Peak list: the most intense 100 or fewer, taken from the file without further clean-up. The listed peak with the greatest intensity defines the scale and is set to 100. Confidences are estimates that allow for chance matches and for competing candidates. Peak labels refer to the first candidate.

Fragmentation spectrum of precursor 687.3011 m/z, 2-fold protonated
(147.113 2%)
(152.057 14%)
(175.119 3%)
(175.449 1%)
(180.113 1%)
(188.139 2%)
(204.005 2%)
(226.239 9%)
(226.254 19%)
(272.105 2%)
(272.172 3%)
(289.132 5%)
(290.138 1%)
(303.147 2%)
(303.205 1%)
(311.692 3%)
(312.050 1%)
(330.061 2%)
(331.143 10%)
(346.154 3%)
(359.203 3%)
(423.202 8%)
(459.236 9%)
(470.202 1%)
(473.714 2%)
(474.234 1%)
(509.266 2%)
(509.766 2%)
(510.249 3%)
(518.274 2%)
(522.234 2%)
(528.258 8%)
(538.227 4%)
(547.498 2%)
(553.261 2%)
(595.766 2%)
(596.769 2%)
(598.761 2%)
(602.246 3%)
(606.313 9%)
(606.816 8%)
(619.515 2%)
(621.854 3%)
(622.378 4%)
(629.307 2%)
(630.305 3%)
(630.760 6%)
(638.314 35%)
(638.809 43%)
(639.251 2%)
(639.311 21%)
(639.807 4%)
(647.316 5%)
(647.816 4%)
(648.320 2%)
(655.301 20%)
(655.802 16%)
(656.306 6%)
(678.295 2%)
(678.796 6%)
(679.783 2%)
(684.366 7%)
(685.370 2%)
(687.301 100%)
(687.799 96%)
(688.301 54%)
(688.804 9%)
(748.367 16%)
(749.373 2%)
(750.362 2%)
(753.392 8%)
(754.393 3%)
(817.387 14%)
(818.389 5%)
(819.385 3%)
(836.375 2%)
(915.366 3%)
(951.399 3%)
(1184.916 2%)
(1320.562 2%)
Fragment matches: 175.119 y1 | 303.147 a3 | 331.143 b3 | 346.154 internal-GC(+57.02)K | 359.203 y3-64 | 423.202 y3 | 459.236 b4 | 474.234 y4-64 | 522.234 y8^2 | 528.258 b5-98 | 538.227 y4 | 553.261 y9-98^2 | 598.761 y10-64^2 | 602.246 y9^2 | 630.760 y10^2 | 638.314 prec-98^2 | 655.301 prec-64^2 | 655.802 prec-64^2+i | 656.306 prec-64^2+2i | 678.295 prec-18^2 | 678.796 prec-17^2 | 684.366 y6-64 | 685.370 y6-64+i | 687.301 prec^2 | 687.799 prec^2+i | 688.301 prec^2+2i | 688.804 prec^2+3i | 748.367 y6 | 749.373 y6+i | 817.387 y7-98 | 818.389 y7-98+i | 836.375 b7 | 915.366 y7 | 951.399 b8
Proposed peptides:
1) LGC(+57.02)KS(+79.97)PIDTM(+15.99)R | 99%
PTMs: carbamidomethylation on C3, phosphorylation on S5 and oxidation on M10; Mass error: -0.3 ppm; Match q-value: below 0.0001; Measured neutral mass: 1372.588 Da; Stretches of unproven order: P6-I7, T9-M10

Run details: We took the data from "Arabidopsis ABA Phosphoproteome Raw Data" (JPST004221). Sample origin: Arabidopsis thaliana. The sample: strain: Col-0; genotype: wild type; material: root; treatment: abscisic acid (ABA); dose: 50 µM; time: 0 min; extract: phosphopeptide enrichment (HAMMOC). Proteolytic enzyme: trypsin. Note that the data were acquired on Q Exactive with HCD fragmentation.